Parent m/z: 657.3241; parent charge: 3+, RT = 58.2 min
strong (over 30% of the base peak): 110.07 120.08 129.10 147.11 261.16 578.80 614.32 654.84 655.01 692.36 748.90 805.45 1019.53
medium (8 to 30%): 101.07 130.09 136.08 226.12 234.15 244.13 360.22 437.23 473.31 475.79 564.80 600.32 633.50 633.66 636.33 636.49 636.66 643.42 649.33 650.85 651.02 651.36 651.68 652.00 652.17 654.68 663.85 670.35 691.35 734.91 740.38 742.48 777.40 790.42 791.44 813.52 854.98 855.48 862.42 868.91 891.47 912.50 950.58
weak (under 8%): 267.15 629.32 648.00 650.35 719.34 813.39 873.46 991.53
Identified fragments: [(147.11, "y1 +K"), (234.15, "y2 +S"), (267.15, "y5²⁺ +LAD"), (670.35, "y6 +H"), (862.42, "b8"), (719.34, "b12²⁺"), (868.91, "b15²⁺ +LAD"), (129.10, "y1-H2O"), (130.09, "y1-NH3"), (629.32, "b6-H2O"), (101.07, "imm. Q"), (110.07, "imm. H"), (120.08, "imm. F"), (136.08, "imm. Y")]
Assignment: ANSRFATNFYQHLADSK, highly likely, 90%
Mods: none | Molecular formula: C87H128N26O27 | Bond coverage: 5 of 16 | Species: Mus musculus | Residues whose order the peaks leave open: A1-N8, F9-Q11, L13-D15

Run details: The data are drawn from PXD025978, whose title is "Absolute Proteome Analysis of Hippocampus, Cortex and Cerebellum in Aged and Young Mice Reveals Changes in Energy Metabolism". Sample source (organism): Mus musculus. Conditions of this sample: strain: C57BL/10J; extract: SDS lysate, MED FASP LysC and trypsin digest. The proteins had been digested by trypsin. Instrument: Q Exactive HF; fragmentation: HCD.